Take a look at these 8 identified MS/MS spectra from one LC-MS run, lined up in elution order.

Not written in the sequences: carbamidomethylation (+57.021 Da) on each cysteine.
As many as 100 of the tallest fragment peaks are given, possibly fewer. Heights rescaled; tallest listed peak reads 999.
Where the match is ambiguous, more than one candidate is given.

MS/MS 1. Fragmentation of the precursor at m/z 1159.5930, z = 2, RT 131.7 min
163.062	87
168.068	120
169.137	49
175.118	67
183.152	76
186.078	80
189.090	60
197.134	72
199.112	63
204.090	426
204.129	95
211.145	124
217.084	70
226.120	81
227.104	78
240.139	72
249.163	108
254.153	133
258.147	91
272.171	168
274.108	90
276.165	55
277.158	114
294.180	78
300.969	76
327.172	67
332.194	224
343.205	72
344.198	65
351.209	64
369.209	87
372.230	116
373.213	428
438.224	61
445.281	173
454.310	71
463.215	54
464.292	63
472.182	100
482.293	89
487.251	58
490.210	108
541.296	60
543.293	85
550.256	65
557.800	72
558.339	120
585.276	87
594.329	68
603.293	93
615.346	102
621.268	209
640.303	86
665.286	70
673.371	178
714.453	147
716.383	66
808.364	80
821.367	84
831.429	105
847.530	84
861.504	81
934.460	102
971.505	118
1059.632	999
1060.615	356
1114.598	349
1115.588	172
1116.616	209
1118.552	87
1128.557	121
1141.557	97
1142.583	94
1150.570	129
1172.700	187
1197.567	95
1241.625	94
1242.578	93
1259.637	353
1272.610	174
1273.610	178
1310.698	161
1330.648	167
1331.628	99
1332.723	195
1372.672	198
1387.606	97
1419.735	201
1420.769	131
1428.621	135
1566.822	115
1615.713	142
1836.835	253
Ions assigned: 204.129 = y2, 621.268 = y6, 821.367 = y8, 934.460 = y9, 1259.637 = y12, 1330.648 = y13, 1836.835 = y17, 211.145 = b2, 482.293 = b5, 1241.625 = y12-H2O, 1242.578 = y12-NH3, 464.292 = b5-H2O, 183.152 = a2, 1150.570 = precursor-H2O++
Peptide call: LPIGTPDYMAPEVLTVMNGDGK, probability 90%
PTMs: none
Protein's organism: Homo sapiens
Stretches of unproven order: L1-P2, I3-T5, P6-M9, P11-V13, T15-V16, M17-D20, G21-K22

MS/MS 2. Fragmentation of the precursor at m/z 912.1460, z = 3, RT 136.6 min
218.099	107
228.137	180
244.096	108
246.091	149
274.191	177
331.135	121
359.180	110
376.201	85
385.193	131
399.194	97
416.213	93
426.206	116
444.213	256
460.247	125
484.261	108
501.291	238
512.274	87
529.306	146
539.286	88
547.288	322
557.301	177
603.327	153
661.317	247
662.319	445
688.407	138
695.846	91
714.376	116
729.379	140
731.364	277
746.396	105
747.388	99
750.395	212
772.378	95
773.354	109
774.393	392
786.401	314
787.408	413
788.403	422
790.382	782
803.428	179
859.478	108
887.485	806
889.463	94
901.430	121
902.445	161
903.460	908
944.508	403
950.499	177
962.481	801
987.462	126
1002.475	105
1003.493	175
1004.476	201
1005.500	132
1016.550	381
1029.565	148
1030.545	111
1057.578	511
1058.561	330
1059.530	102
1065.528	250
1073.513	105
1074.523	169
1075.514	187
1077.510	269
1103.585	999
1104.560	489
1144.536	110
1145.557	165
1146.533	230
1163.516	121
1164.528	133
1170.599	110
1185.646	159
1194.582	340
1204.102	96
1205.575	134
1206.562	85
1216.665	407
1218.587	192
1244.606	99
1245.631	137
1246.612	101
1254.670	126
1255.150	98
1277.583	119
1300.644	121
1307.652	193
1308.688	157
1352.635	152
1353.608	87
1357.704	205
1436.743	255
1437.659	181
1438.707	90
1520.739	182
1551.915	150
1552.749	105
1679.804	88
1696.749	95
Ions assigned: 688.407 = y6, 803.428 = y7, 950.499 = y8, 1065.528 = y9, 1194.582 = y10, 1307.652 = y11, 1103.585 = y19++, 228.137 = b2, 1170.599 = b11, 714.376 = b13++, 786.401 = y7-NH3, 774.393 = y13-NH3++, 1245.631 = y22-NH3++
Peptide call: LNTAEDAKDVIKEIEDFDSLEALR, probability 90%
PTMs: none
Protein's organism: Homo sapiens
Stretches of unproven order: L1-N2, T3-E5, D6-I11, K12-E13, S19-R24

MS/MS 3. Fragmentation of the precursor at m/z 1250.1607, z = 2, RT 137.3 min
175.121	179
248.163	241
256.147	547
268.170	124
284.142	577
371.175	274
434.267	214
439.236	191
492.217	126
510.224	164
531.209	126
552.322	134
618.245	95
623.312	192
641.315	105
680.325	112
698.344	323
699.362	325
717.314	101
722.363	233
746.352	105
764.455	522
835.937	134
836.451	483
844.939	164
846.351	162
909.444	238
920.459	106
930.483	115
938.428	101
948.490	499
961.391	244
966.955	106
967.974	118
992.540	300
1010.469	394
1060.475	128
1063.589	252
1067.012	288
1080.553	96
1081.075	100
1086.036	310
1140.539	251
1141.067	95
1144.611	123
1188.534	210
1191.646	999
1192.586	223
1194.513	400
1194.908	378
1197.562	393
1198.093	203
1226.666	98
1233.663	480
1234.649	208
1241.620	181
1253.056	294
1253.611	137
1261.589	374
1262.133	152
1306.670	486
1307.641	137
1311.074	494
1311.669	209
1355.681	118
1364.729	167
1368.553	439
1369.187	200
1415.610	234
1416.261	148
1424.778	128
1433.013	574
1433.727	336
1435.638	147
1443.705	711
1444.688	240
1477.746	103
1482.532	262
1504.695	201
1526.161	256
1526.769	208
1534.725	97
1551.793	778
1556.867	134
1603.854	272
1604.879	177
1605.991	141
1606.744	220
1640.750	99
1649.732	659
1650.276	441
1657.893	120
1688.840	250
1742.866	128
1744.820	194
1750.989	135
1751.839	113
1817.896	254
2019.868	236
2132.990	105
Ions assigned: 248.163 = y2, 434.267 = y4, 1355.681 = y12, 1551.793 = y14, 1688.840 = y15, 844.939 = y15++, 1080.553 = y20++, 641.315 = b6, 698.344 = b7, 948.490 = b9, 1144.611 = b11, 1504.695 = b14, 835.937 = y15-H2O++, 510.224 = b5-H2O, 623.312 = b6-H2O, 680.325 = b7-H2O, 930.483 = b9-H2O, 967.974 = b18-H2O++, 1241.620 = precursor-NH3++
Peptide call: (pyro)-QLDSTIGIHPVCAEVFTTLSVTK, probability 90%
PTMs: cyclisation to pyroglutamate on the N-terminus
Protein's organism: Homo sapiens
Stretches of unproven order: Q1-D3, S4-I6, P10-V11, C12-E14, V15-L19, S20-V21, T22-K23

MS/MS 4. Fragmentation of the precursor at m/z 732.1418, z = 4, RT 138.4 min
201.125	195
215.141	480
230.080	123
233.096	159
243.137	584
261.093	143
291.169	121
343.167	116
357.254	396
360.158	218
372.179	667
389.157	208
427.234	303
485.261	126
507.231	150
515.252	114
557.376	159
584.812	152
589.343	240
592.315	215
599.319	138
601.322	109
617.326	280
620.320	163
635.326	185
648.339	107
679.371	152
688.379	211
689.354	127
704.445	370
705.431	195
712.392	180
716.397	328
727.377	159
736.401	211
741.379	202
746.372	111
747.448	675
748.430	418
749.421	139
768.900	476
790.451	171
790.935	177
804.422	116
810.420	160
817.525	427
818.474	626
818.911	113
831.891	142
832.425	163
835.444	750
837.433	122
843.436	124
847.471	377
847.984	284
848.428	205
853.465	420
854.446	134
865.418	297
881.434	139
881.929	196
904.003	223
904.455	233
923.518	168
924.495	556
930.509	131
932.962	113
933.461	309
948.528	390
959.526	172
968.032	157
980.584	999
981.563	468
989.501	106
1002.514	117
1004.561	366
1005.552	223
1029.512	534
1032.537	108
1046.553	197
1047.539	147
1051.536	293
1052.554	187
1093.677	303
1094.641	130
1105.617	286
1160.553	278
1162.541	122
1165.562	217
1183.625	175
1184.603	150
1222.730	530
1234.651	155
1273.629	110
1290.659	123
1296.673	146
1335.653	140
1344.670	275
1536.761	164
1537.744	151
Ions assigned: 747.448 = y6, 818.474 = y7, 1004.561 = y8, 1105.617 = y9, 1234.651 = y10, 1536.761 = y14, 768.900 = y14++, 932.962 = y17++, 989.501 = y18++, 201.125 = b2, 688.379 = b6, 835.444 = b7, 948.528 = b8, 1290.659 = b11, 930.509 = b8-H2O, 1273.629 = b11-NH3, 837.433 = b16-H2O++, 360.158 = int(PFD)
Peptide call: SLKPFDFILDNVGGSTETWAPDFLKK, probability 90%
PTMs: none
Protein's organism: Homo sapiens
Stretches of unproven order: S1-L2, K3-D6, D10-N11, G13-T16, P21-K26
Likely also present: RLEEALMADMLAHVEELAR [z=3] - 599.319 = b5, 617.326 = y5, 716.397 = y6, 853.465 = y7, 924.495 = y8, 1029.512 = b9, 1160.553 = b10, 1344.670 = b12

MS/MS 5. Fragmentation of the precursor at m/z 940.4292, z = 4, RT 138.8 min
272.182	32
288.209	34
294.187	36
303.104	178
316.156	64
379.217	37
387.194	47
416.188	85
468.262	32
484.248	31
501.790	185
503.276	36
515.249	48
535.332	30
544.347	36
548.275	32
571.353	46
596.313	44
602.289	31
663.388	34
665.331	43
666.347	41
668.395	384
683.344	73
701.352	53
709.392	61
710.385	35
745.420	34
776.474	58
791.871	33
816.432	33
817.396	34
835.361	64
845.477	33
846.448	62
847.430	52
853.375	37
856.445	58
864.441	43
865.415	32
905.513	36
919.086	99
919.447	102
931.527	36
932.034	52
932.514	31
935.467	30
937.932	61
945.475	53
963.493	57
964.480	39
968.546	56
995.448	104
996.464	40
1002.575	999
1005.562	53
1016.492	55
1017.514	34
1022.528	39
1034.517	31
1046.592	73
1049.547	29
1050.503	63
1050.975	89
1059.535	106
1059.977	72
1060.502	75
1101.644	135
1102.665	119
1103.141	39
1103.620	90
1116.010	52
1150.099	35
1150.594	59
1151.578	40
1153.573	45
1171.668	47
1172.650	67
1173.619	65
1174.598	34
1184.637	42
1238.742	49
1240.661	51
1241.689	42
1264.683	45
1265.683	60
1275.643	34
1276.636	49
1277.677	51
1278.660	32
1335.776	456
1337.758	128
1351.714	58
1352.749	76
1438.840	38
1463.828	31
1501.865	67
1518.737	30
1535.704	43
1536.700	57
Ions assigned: 288.209 = y2, 387.194 = y6++, 1016.492 = y8, 791.871 = y13++, 937.932 = y15++, 995.448 = y16++, 1116.010 = y18++, 548.275 = b5, 919.447 = b8, 1050.503 = b9, 1050.975 = y17-NH3++
Peptide call: AEAYLIEEMYDEAIQDYETAQEHNENDQQIR, probability 90%
PTMs: none
Protein's organism: Homo sapiens
Stretches of unproven order: A1-L5, I6-E8, Y10-A13, I14-Q15, Y17-E18, T19-H23, N24-E25, N26-Q29, I30-R31
Likely also present: SLDAQSVYVATDSESYVPELQQLFK [z=3] - 515.249 = b5, 535.332 = y4, 663.388 = y5, 701.352 = b7, 776.474 = y6, 905.513 = y7, 963.493 = b9, 1002.575 = y8, 1034.517 = b10, 1101.644 = y9

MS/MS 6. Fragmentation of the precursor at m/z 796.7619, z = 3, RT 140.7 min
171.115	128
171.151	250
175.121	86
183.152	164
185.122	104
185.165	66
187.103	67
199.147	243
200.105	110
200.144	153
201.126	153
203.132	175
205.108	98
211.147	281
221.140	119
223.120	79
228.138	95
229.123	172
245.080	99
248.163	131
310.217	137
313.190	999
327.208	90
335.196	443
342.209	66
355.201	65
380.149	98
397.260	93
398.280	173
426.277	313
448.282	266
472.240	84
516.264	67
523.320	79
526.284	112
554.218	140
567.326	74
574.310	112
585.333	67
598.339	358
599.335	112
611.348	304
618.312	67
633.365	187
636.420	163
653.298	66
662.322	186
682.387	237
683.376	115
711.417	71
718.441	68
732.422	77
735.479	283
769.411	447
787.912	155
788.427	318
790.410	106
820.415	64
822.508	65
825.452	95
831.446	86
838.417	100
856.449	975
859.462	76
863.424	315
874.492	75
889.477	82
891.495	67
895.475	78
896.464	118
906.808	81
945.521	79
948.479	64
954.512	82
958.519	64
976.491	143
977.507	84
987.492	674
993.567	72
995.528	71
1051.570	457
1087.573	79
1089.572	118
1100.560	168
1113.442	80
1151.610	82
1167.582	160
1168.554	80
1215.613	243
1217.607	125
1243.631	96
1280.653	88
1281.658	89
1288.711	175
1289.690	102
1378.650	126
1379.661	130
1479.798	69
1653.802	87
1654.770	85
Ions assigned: 248.163 = y2, 335.196 = y3, 448.282 = y4, 611.348 = y5, 682.387 = y6, 769.411 = y7, 856.449 = y8, 987.492 = y9, 1100.560 = y10, 1215.613 = y11, 1378.650 = y12, 1653.802 = y15, 199.147 = b2, 313.190 = b3, 426.277 = b4, 523.320 = b5, 636.420 = b6, 735.479 = b7, 822.508 = b8, 1288.711 = b12, 838.417 = y8-H2O, 718.441 = b7-NH3, 993.567 = b10-NH3, 171.151 = a2, 398.280 = a4, 183.152 = int(LP-CO), 201.126 = int(LS), 211.147 = int(LP), 228.138 = int(NL), 229.123 = int(DL), 310.217 = int(PLV), 327.208 = int(VNL), 380.149 = int(TYD), 585.333 = int(PLVSST), 1379.661 = y12 isotope
Peptide call: VVNLPLVSSTYDLMSSAYLSTK, probability 99%
PTMs: none
Protein's organism: Homo sapiens
Stretches of unproven order: S9-T10, T21-K22

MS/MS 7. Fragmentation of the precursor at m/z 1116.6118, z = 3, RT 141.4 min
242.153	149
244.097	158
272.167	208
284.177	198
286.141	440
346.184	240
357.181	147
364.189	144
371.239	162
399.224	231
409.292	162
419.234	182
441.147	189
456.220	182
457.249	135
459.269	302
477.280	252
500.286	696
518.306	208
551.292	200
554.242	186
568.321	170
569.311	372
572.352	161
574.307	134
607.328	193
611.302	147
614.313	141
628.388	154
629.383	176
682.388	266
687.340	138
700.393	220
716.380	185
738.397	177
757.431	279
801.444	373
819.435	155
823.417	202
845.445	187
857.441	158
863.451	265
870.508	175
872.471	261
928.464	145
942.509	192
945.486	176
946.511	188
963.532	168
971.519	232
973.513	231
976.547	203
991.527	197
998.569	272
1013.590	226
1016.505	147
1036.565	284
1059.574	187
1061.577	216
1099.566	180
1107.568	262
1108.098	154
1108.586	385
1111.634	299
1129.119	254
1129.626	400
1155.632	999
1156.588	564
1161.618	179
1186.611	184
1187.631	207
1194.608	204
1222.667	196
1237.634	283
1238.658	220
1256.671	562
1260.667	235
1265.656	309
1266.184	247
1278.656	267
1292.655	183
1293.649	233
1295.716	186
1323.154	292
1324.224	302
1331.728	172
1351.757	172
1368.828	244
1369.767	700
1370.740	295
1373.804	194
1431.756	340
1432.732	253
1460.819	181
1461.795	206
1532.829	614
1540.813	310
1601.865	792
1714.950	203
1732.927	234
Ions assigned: 500.286 = y4, 628.388 = y5, 757.431 = y6, 870.508 = y7, 998.569 = y8, 1111.634 = y9, 1036.565 = y18++, 1129.119 = y20++, 1186.611 = y21++, 1265.656 = y23++, 1323.154 = y24++, 976.547 = b9, 1351.757 = y12-NH3, 1256.671 = y23-H2O++, 459.269 = b4-H2O, 572.352 = b5-H2O, 1129.626 = y20++ isotope
Peptide call: ILYSLIDSADGQFSINELSGIIQLEKPLDR, probability 90%
PTMs: none
Protein's organism: Homo sapiens
Stretches of unproven order: I1-I6, S8-A9, G11-Q12, F13-I21, P27-R30

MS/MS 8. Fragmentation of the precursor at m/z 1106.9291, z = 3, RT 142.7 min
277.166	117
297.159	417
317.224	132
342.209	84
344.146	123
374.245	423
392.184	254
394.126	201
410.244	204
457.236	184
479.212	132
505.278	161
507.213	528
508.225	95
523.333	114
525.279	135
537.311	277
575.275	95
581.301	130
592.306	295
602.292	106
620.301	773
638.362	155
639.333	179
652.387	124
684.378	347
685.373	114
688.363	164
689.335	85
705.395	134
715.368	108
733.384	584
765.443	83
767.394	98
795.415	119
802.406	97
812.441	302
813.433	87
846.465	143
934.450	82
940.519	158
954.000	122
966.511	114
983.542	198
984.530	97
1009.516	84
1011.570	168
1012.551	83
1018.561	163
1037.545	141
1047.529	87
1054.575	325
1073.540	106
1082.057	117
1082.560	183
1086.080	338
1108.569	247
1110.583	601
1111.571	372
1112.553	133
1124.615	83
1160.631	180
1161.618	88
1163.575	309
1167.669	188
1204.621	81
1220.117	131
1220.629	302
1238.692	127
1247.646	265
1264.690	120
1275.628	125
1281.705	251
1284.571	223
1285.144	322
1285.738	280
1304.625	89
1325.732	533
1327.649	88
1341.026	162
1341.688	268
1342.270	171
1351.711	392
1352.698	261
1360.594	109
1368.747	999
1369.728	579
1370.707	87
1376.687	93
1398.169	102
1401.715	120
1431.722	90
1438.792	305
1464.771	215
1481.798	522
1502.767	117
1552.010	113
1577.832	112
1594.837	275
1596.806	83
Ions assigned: 639.333 = y5, 767.394 = y6, 1110.583 = y9, 1247.646 = y10, 1431.722 = y12, 1502.767 = y13, 954.000 = y17++, 1082.057 = y19++, 1163.575 = y20++, 1220.117 = y21++, 638.362 = b6, 1009.516 = y18-NH3++, 1073.540 = y19-NH3++, 1275.628 = y22-H2O++, 1082.560 = y19++ isotope, 1220.629 = y21++ isotope
Peptide call: DLPAQLLELYQQGFSLAALHPFVQPTHER, probability 90%
PTMs: none
Protein's organism: Homo sapiens
Stretches of unproven order: D1-L6, L7-E8, G13-L16, A18-L19, P21-V23, P25-R29

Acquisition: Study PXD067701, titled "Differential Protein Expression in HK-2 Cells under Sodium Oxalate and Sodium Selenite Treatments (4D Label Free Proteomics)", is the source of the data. Sample organism: Homo sapiens. Recorded for this sample: strain: HK-2; material: cells. The peptides result from digestion with trypsin. For these measurements the instrument was Q Exactive and fragmentation was done by HCD.